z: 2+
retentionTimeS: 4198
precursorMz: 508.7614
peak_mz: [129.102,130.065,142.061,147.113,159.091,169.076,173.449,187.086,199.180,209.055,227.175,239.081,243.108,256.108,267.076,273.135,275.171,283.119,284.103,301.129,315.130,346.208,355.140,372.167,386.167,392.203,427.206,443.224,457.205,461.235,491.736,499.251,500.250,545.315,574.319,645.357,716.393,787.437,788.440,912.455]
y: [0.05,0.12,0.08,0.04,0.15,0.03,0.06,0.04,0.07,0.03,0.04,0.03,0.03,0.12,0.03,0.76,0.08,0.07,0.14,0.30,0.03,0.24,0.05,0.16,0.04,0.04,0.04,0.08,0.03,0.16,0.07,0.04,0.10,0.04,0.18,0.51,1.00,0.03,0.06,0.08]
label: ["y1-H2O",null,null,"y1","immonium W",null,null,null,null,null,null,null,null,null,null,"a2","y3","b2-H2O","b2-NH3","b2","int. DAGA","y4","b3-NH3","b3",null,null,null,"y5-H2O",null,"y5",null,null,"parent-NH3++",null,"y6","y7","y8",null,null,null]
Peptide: NWAAIDAGAK - 0.99
Elemental formula: C45H69N13O14; Monoisotopic mass: 1015.5087 Da; Precursor mass error: -0.4 ppm; Explained intensity: 78%; Cleavages seen: 7 of 9; Precursor neutral mass: 1015.508 Da; Residues the ladder does not order: N1-W2, G8-A9

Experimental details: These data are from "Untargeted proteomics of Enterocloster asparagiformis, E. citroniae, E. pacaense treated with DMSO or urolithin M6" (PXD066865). Sample conditions: material: cell lysate; treatment: vehicle (DMSO); time: 4 h. Digestion of the proteins employed trypsin. Instrument = Orbitrap Fusion.